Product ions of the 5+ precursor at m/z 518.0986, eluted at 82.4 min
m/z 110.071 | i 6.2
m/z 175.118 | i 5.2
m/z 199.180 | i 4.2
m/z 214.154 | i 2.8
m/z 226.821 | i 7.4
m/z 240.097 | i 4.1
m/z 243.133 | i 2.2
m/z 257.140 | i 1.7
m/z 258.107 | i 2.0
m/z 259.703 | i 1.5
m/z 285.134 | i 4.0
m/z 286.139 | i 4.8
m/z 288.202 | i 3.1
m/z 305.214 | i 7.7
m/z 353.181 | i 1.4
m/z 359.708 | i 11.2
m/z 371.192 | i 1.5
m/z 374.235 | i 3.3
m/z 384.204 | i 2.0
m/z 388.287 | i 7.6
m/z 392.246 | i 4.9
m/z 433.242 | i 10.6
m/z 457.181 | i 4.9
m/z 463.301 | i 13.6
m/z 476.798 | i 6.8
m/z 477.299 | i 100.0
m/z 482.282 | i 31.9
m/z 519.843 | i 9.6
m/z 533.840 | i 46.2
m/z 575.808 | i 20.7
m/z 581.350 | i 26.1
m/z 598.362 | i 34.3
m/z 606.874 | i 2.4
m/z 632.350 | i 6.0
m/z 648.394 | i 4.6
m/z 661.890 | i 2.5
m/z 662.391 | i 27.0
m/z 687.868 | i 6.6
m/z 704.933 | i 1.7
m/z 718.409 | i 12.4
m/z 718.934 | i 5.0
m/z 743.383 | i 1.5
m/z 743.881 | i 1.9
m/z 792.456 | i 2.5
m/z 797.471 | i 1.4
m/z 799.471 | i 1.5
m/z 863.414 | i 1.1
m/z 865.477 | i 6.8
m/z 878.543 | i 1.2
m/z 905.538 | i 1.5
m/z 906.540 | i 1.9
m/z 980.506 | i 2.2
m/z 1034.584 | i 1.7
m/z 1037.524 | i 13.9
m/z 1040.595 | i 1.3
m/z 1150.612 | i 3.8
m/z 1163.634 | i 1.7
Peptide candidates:
1. [TMTpro]-SEK[TMTpro]LEQLIGDFHVGHIR 0.99
Mods: a TMTpro tag on the N-terminus and a TMTpro tag on K3
Elemental formula: C104[13C]14H190N28[15N]4O32
Calculated mass: 2585.4575 Da
Intensity explained: 83%
Bonds covered: 14 of 16
Neutral mass: 2585.457 Da
Residues the ladder does not order: E2-K3, G14-H15
Peak labels:
m/z 110.071 | i 6.2 | label imm H
m/z 175.118 | i 5.2 | label y1
m/z 199.180 | i 4.2 | label unknown
m/z 214.154 | i 2.8 | label unknown
m/z 226.821 | i 7.4 | label unknown
m/z 240.097 | i 4.1 | label internal EQ-18
m/z 243.133 | i 2.2 | label internal LE
m/z 257.140 | i 1.7 | label internal FH-28
m/z 258.107 | i 2.0 | label internal EQ
m/z 259.703 | i 1.5 | label unknown
m/z 285.134 | i 4.0 | label internal FH
m/z 286.139 | i 4.8 | label internal IGD
m/z 288.202 | i 3.1 | label y2
m/z 305.214 | i 7.7 | label tag ion
m/z 353.181 | i 1.4 | label internal LEQ-18
m/z 359.708 | i 11.2 | label y6^2
m/z 371.192 | i 1.5 | label internal LEQ
m/z 374.235 | i 3.3 | label unknown
m/z 384.204 | i 2.0 | label y10^3
m/z 388.287 | i 7.6 | label unknown
m/z 392.246 | i 4.9 | label b1
m/z 433.242 | i 10.6 | label y7^2
m/z 457.181 | i 4.9 | label internal GDFH
m/z 463.301 | i 13.6 | label unknown
m/z 476.798 | i 6.8 | label unknown
m/z 477.299 | i 100.0 | label b3^2
m/z 482.282 | i 31.9 | label y4
m/z 519.843 | i 9.6 | label unknown
m/z 533.840 | i 46.2 | label b4^2
m/z 575.808 | i 20.7 | label y10^2
m/z 581.350 | i 26.1 | label y5
m/z 598.362 | i 34.3 | label b5^2
m/z 606.874 | i 2.4 | label unknown
m/z 632.350 | i 6.0 | label y11^2
m/z 648.394 | i 4.6 | label unknown
m/z 661.890 | i 2.5 | label unknown
m/z 662.391 | i 27.0 | label b6^2
m/z 687.868 | i 6.6 | label y12-17^2
m/z 704.933 | i 1.7 | label unknown
m/z 718.409 | i 12.4 | label y6
m/z 718.934 | i 5.0 | label b7^2
m/z 743.383 | i 1.5 | label unknown
m/z 743.881 | i 1.9 | label unknown
m/z 792.456 | i 2.5 | label unknown
m/z 797.471 | i 1.4 | label unknown
m/z 799.471 | i 1.5 | label unknown
m/z 863.414 | i 1.1 | label unknown
m/z 865.477 | i 6.8 | label y7
m/z 878.543 | i 1.2 | label unknown
m/z 905.538 | i 1.5 | label unknown
m/z 906.540 | i 1.9 | label unknown
m/z 980.506 | i 2.2 | label y8
m/z 1034.584 | i 1.7 | label unknown
m/z 1037.524 | i 13.9 | label y9
m/z 1040.595 | i 1.3 | label unknown
m/z 1150.612 | i 3.8 | label y10
m/z 1163.634 | i 1.7 | label unknown

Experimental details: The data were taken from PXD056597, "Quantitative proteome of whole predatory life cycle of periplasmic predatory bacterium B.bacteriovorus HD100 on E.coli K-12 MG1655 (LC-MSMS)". The sample originates from Bdellovibrio bacteriovorus HD100. The sample: strain: HD100 and K-12 MG1655; material: cell pellet; genotype: wild type; medium: Ca/HEPES buffer. The proteins had been digested by trypsin. Spectrometer: Orbitrap Fusion Lumos.